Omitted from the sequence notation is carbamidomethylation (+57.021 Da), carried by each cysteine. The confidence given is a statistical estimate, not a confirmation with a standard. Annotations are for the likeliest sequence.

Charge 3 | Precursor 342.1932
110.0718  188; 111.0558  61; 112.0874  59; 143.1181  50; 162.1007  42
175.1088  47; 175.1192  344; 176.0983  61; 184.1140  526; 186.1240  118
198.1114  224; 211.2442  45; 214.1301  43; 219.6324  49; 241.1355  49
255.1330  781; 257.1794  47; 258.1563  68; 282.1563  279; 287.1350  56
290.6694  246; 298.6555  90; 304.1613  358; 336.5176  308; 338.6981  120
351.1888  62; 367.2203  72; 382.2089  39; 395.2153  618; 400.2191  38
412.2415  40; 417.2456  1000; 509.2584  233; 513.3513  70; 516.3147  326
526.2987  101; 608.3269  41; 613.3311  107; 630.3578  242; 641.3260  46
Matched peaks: {"175.12": "y1", "304.16": "y2", "417.25": "y3", "516.31": "y4", "630.36": "y5", "258.16": "b2", "395.22": "b3", "198.11": "b3++", "509.26": "b4", "255.13": "b4++", "608.33": "b5", "287.14": "y2-NH3", "400.22": "y3-NH3", "613.33": "y5-NH3", "367.22": "a3", "336.52": "prec-NH3+++", "110.07": "imm H", "112.09": "imm R-NH3"}
Ranking:
  RTHNVLER, 99%
Modified residues: none
Calculated mass: 1023.5574 Da
Matched intensity: 69%
Backbone bonds with an ion: 6 of 7
Measured neutral mass: 1023.558 Da
Residues the ladder does not order: R1-T2

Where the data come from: The analysed material came from Homo sapiens. Proteins were subjected to digestion with trypsin. MS/MS fragmentation: HCD.